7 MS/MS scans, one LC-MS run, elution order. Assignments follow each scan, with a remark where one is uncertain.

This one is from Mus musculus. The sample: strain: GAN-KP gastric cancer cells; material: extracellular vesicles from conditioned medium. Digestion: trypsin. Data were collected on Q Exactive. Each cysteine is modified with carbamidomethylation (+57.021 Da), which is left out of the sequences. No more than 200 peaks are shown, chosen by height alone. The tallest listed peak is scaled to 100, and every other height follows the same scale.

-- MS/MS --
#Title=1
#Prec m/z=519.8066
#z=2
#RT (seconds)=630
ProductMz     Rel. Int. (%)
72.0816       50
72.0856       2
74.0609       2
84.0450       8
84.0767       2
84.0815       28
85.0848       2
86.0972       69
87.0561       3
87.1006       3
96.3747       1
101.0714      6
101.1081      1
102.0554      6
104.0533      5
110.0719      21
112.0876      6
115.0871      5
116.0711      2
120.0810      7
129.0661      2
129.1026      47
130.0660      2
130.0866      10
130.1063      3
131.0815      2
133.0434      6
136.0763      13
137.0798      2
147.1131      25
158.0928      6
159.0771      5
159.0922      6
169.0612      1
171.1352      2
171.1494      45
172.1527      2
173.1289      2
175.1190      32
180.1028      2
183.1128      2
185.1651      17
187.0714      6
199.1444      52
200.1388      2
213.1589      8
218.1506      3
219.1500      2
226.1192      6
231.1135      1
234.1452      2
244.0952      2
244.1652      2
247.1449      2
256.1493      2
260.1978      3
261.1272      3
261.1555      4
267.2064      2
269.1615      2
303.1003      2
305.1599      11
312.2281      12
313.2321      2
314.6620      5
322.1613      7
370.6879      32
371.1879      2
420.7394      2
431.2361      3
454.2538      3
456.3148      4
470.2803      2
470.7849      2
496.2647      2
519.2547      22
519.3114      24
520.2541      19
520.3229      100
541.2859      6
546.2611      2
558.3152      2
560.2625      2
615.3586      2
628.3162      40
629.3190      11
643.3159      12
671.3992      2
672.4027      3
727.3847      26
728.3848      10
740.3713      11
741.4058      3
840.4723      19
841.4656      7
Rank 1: VVIVSSAAHR (99%)
PTMs: none
Monoisotopic mass: 1037.5982 Da
Mass error: +0.5 ppm
Protein's organism: Mus musculus
Stretches of unproven order: A7-H9
Peak annotations: 72.0816 [imm V], 86.0972 [imm L/I], 87.1006 [imm L/I 13C], 110.0719 [imm H], 112.0876 [imm R-NH3], 131.0815 [int. SA-CO], 158.0928 [y1-NH3], 159.0771 [int. SA], 171.1494 [a2], 172.1527 [a2 13C], 175.1190 [y1], 185.1651 [int. VI-CO], 199.1444 [b2], 213.1589 [int. VI], 312.2281 [b3], 313.2321 [b3 13C], 314.6620 [y6^2], 420.7394 [y8^2], 454.2538 [y4], 541.2859 [y5], 628.3162 [y6], 629.3190 [y6 13C], 727.3847 [y7], 728.3848 [y7 13C], 840.4723 [y8]

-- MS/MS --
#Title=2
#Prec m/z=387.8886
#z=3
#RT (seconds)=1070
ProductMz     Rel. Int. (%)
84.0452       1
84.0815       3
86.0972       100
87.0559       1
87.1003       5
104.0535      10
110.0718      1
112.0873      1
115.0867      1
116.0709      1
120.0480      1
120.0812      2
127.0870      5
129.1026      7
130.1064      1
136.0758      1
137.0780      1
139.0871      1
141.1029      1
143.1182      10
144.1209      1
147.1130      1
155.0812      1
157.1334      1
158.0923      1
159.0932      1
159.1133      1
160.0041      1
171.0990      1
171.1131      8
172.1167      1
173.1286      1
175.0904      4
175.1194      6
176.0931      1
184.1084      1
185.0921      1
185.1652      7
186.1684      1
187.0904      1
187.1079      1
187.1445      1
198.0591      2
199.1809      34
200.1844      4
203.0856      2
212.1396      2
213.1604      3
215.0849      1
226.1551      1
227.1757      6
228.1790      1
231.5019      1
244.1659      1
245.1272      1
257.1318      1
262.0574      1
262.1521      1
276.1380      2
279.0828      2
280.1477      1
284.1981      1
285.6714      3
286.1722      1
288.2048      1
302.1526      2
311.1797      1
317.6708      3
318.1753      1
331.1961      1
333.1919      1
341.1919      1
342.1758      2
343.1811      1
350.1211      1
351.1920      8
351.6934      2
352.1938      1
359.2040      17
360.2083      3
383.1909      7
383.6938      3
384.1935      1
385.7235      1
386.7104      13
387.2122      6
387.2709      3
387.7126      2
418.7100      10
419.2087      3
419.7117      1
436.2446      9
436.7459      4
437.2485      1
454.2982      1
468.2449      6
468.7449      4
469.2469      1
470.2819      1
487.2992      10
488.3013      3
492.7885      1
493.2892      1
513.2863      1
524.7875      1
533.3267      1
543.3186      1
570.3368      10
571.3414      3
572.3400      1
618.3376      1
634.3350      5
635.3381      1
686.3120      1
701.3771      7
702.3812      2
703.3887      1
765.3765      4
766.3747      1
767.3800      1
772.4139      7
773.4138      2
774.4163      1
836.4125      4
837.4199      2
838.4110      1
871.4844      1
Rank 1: LIVAMM(ox)KPSR (99%)
PTMs: oxidation on M6
Monoisotopic mass: 1160.6410 Da
Mass error: +2.6 ppm
Protein's organism: Mus musculus
Stretches of unproven order: none
Peak annotations: 84.0815 [imm K-NH3], 86.0972 [imm L/I], 87.1003 [imm L/I 13C], 104.0535 [imm M], 112.0873 [imm R-NH3], 143.1182 [int. VA-CO], 144.1209 [int. VA-CO 13C], 158.0923 [y1-NH3], 171.0990 [y3-H2O^2], 171.1131 [int. VA], 172.1167 [int. VA 13C], 175.0904 [int. AM-CO], 175.1194 [y1], 176.0931 [int. AM-CO 13C], 185.0921 [int. PS], 185.1652 [int. IV-CO], 186.1684 [int. IV-CO 13C], 199.1809 [a2], 200.1844 [a2 13C], 203.0856 [int. AM], 213.1604 [int. IV], 226.1551 [int. KP], 227.1757 [b2], 228.1790 [b2 13C], 245.1272 [y2-NH3], 262.1521 [y2], 276.1380 [int. M(ox)K], 279.0828 [int. MM(ox)], 284.1981 [int. IVA], 285.6714 [y5-CH4SO^2], 286.1722 [y5-CH4SO^2 13C], 302.1526 [int. VAM], 317.6708 [y5^2], 318.1753 [y5^2 13C], 341.1919 [y3-H2O], 342.1758 [y3-NH3], 343.1811 [y3-NH3 13C], 350.1211 [int. AMM(ox)], 351.1920 [y6-CH4SO^2], 351.6934 [y6-CH4SO^2 13C], 352.1938 [y6-CH4SO^2 13C2], 359.2040 [y3], 360.2083 [y3 13C], 383.1909 [y6^2], 383.6938 [y6^2 13C], 384.1935 [y6^2 13C2], 386.7104 [y7-CH4SO^2], 387.2122 [y7-CH4SO^2 13C], 387.7126 [y7-CH4SO^2 13C2], 418.7100 [y7^2], 419.2087 [y7^2 13C], 419.7117 [y7^2 13C2], 436.2446 [y8-CH4SO^2], 436.7459 [y8-CH4SO^2 13C], 437.2485 [y8-CH4SO^2 13C2], 468.2449 [y8^2], 468.7449 [y8^2 13C], 469.2469 [y8^2 13C2], 487.2992 [y4], 488.3013 [y4 13C], 492.7885 [y9-CH4SO^2], 493.2892 [y9-CH4SO^2 13C], 524.7875 [y9^2], 570.3368 [y5-CH4SO], 571.3414 [y5-CH4SO 13C], 572.3400 [y5-CH4SO 13C2], 634.3350 [y5], 635.3381 [y5 13C], 701.3771 [y6-CH4SO], 702.3812 [y6-CH4SO 13C], 703.3887 [y6-CH4SO 13C2], 765.3765 [y6], 766.3747 [y6 13C], 767.3800 [y6 13C2], 772.4139 [y7-CH4SO], 773.4138 [y7-CH4SO 13C], 774.4163 [y7-CH4SO 13C2], 836.4125 [y7], 837.4199 [y7 13C], 871.4844 [y8-CH4SO]

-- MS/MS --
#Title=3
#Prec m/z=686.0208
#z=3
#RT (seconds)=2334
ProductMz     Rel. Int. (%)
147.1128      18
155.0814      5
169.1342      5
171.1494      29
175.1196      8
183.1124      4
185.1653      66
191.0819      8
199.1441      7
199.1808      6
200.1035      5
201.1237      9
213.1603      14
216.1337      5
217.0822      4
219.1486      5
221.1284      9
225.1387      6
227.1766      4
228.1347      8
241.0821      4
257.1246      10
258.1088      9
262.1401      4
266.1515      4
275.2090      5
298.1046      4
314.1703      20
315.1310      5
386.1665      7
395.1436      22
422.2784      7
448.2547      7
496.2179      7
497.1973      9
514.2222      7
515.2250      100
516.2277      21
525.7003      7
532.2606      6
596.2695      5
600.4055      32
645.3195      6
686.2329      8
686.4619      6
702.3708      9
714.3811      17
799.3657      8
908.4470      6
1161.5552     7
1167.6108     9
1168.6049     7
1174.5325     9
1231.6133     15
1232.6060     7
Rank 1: LVQEGAQVAAM(ox)DLYEFKK (90%)
PTMs: oxidation on M11
Monoisotopic mass: 2055.0347 Da
Mass error: +2.9 ppm
Stretches of unproven order: L1-V2, Q3-V8, A9-L13, Y14-E15
Peak annotations: 147.1128 [y1], 185.1653 [a2], 213.1603 [b2], 257.1246 [int. GAQ], 258.1088 [int. EGA], 275.2090 [y2], 315.1310 [int. QEG], 386.1665 [int. QEGA], 422.2784 [y3], 714.3811 [y5], 1167.6108 [y10-CH4SO], 1168.6049 [y10-CH4SO 13C], 1231.6133 [y10], 1232.6060 [y10 13C]

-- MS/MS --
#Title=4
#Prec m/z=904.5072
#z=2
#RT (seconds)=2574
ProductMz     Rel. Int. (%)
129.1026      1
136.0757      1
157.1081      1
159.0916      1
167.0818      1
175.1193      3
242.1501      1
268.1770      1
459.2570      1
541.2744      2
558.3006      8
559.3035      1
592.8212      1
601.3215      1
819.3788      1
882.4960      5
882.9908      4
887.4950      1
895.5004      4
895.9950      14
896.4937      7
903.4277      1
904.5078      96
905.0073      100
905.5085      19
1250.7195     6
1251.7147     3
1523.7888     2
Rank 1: RKGTDVNVFTTILTSR (60%)
Peak annotations: 157.1081 [y1-H2O], 175.1193 [y1], 268.1770 [b2-NH3], 459.2570 [y4-NH3], 541.2744 [b5-NH3], 558.3006 [b5], 559.3035 [b5 13C], 601.3215 [b11-H2O^2], 895.5004 [prec-H2O^2], 895.9950 [prec-NH3^2], 896.4937 [prec-NH3^2 13C], 904.5078 [prec^2], 905.0073 [prec^2 13C], 905.5085 [prec^2 13C2], 1250.7195 [y11], 1251.7147 [y11 13C], 1523.7888 [y14]

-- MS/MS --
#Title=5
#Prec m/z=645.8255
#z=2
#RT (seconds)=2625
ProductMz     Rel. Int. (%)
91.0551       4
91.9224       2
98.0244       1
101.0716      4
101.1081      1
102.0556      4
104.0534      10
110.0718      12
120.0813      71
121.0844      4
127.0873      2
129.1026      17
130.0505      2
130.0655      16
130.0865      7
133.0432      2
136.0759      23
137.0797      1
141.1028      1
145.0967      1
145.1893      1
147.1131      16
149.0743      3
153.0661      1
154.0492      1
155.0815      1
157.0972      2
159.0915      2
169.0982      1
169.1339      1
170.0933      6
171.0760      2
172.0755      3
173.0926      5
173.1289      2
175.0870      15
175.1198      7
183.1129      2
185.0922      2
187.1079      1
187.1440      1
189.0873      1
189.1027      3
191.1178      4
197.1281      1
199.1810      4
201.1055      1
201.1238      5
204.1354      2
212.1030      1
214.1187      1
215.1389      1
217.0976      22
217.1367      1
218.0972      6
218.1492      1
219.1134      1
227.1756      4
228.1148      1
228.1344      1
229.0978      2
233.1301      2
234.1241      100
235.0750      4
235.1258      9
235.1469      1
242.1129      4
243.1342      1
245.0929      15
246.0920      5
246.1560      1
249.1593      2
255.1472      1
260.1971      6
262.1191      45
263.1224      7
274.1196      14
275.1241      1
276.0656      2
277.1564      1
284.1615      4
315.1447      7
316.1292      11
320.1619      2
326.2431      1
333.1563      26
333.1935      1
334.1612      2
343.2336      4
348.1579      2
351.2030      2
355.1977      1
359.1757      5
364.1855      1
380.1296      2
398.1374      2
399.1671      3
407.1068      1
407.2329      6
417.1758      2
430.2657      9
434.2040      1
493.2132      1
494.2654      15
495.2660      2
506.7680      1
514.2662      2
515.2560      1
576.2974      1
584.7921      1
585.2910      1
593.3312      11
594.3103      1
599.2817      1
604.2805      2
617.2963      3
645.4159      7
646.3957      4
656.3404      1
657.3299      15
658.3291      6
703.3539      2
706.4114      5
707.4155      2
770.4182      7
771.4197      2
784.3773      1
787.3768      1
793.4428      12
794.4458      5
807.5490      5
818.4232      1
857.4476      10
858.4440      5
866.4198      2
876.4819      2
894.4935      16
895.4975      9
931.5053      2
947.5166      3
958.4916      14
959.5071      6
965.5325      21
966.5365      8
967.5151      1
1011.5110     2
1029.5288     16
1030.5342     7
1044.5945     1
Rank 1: NFATSLYSM(ox)IK (99%)
PTMs: oxidation on M9
Monoisotopic mass: 1289.6326 Da
Mass error: +3.0 ppm
Protein's organism: Mus musculus
Stretches of unproven order: N1-F2
Peak annotations: 101.1081 [imm K], 104.0534 [imm M], 120.0813 [imm F], 121.0844 [imm F 13C], 129.1026 [y1-H2O], 130.0865 [y1-NH3], 136.0759 [imm Y], 137.0797 [imm Y 13C], 145.0967 [int. AT-CO], 147.1131 [y1], 155.0815 [int. AT-H2O], 171.0760 [int. TS-H2O], 173.0926 [int. AT], 173.1289 [int. SL-CO], 183.1129 [int. SL-H2O], 189.0873 [int. TS], 191.1178 [int. FA-CO], 201.1238 [int. SL], 219.1134 [int. FA], 234.1241 [a2], 235.0750 [int. SM(ox)], 235.1258 [a2 13C], 245.0929 [b2-NH3], 249.1593 [int. LY-CO], 260.1971 [y2], 262.1191 [b2], 263.1224 [b2 13C], 277.1564 [int. LY], 315.1447 [b3-H2O], 316.1292 [b3-NH3], 320.1619 [y5-H2O^2], 333.1563 [b3], 334.1612 [b3 13C], 343.2336 [y3-CH4SO], 348.1579 [int. SM(ox)I], 364.1855 [int. SLY], 380.1296 [int. YSM(ox)-H2O], 398.1374 [int. YSM(ox)], 407.2329 [y3], 417.1758 [b4-NH3], 430.2657 [y4-CH4SO], 434.2040 [b4], 494.2654 [y4], 495.2660 [y4 13C], 593.3312 [y5-CH4SO], 617.2963 [b6-NH3], 657.3299 [y5], 658.3291 [y5 13C], 706.4114 [y6-CH4SO], 707.4155 [y6-CH4SO 13C], 770.4182 [y6], 771.4197 [y6 13C], 793.4428 [y7-CH4SO], 794.4458 [y7-CH4SO 13C], 857.4476 [y7], 858.4440 [y7 13C], 894.4935 [y8-CH4SO], 895.4975 [y8-CH4SO 13C], 958.4916 [y8], 965.5325 [y9-CH4SO], 966.5365 [y9-CH4SO 13C], 1011.5110 [y9-H2O], 1029.5288 [y9], 1030.5342 [y9 13C]

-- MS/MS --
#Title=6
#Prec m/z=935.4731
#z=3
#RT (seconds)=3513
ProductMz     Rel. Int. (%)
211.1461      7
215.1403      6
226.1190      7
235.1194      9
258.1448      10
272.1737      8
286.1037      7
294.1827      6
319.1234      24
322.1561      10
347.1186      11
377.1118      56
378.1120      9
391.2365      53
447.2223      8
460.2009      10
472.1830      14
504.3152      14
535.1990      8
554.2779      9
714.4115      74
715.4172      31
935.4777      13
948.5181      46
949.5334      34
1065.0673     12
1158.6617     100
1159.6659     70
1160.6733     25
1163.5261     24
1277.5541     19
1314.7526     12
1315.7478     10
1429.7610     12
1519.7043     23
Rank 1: TDCWIAGWGSIQDGVPLPHPQTLQK (90%)
PTMs: only the fixed ones
Monoisotopic mass: 2803.3752 Da
Mass error: +7.9 ppm
Protein's organism: Mus musculus
Stretches of unproven order: T1-C3, W4-I5, A6-Q12, G14-V15, P16-L17, P18-H19, P20-K25
Peak annotations: 215.1403 [int. TL], 226.1190 [int. PQ], 235.1194 [int. PH], 258.1448 [y2-NH3], 319.1234 [int. CW-CO], 347.1186 [int. CW], 377.1118 [b3], 378.1120 [b3 13C], 460.2009 [int. CWI], 714.4115 [y6], 715.4172 [y6 13C], 948.5181 [y8], 1065.0673 [y20^2], 1158.6617 [y10], 1159.6659 [y10 13C], 1160.6733 [y10 13C2], 1314.7526 [y12], 1315.7478 [y12 13C], 1429.7610 [y13]

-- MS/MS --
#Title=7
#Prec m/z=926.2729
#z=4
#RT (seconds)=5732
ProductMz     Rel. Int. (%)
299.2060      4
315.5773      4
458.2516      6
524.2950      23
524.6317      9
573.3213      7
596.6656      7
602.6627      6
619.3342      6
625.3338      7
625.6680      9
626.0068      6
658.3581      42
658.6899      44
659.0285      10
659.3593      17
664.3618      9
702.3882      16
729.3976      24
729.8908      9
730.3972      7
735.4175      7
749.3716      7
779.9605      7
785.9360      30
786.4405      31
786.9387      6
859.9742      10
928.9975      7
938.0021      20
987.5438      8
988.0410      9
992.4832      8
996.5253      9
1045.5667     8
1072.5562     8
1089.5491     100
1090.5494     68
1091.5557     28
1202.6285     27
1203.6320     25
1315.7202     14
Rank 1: HIAGKPILDNNAVNLFSSVLVALLLPTAASGFWPR (90%)
PTMs: none
Monoisotopic mass: 3701.0457 Da
Mass error: +4.5 ppm
Protein's organism: Mus musculus
Stretches of unproven order: H1-N14, S17-V19, L20-L23, T27-A29, S30-F32, W33-R35
Peak annotations: 458.2516 [y3], 524.2950 [b15^3], 524.6317 [b15^3 13C], 573.3213 [b16^3], 658.3581 [y12^2], 664.3618 [b19^3], 729.3976 [b14^2], 749.3716 [y6], 785.9360 [b15^2], 786.4405 [b15^2 13C], 786.9387 [b15^2 13C2], 938.0021 [b18-NH3^2], 992.4832 [y9], 1089.5491 [y10], 1090.5494 [y10 13C], 1091.5557 [y10 13C2], 1202.6285 [y11], 1203.6320 [y11 13C], 1315.7202 [y12]